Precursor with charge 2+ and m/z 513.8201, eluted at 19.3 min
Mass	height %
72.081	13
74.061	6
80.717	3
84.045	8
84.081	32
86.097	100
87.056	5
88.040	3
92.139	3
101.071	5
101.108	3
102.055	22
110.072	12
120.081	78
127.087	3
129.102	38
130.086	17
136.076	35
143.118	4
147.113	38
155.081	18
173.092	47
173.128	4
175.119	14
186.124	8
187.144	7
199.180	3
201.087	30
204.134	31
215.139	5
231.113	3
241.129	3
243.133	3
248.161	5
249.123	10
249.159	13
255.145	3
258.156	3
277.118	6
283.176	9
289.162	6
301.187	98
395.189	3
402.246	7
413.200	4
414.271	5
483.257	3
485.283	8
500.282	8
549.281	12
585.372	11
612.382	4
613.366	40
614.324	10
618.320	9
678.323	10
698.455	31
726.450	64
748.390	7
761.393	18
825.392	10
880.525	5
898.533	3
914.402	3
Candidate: TRELIIPGK - confident, 99%
Modifications: none
Elemental formula: C46H83N13O13
Explained intensity: 59%
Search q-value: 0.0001
Organism: Tepidanaerobacter acetatoxydans
Fragment assignments:
imm(L/I): 86.097
y3: 301.187
b6: 726.450
b5: 613.366
y1: 147.113
y1-H2O: 129.102
imm(K-NH3): 84.081
y2: 204.134
a6: 698.455
imm(E): 102.055
PG internal: 155.081
y1-NH3: 130.086
a5: 585.372
y3-H2O: 283.176
imm(E-H2O): 84.045
y2-H2O: 186.124
b4: 500.282
a1: 74.061
b8: 880.525
y4: 414.271
EL-CO internal: 215.139
b2-NH3: 241.129
PG-CO internal: 127.087
b4-NH3: 483.257
imm(K): 101.108
b2: 258.156
EL internal: 243.133
Apparently also in the isolation window: AEFEM[Oxidation]LNR, charge 2, m/z 513.24; its peaks: y1 175.119, b2 201.087, y2 289.162, y3 402.246, y4 549.281, y5 678.323, y6 825.392

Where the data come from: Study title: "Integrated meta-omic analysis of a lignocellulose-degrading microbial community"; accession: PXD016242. Conditions of this sample: organism: SEM1b microbial consortium (Ruminiclostridium thermocellum, Coprothermobacter proteolyticus, Methanothermobacter thermautotrophicus and others); material: cells from culture; medium: spruce cellulose medium; time: 23 h. The peptides come from proteins digested with trypsin. Spectra were recorded on Q Exactive using HCD fragmentation.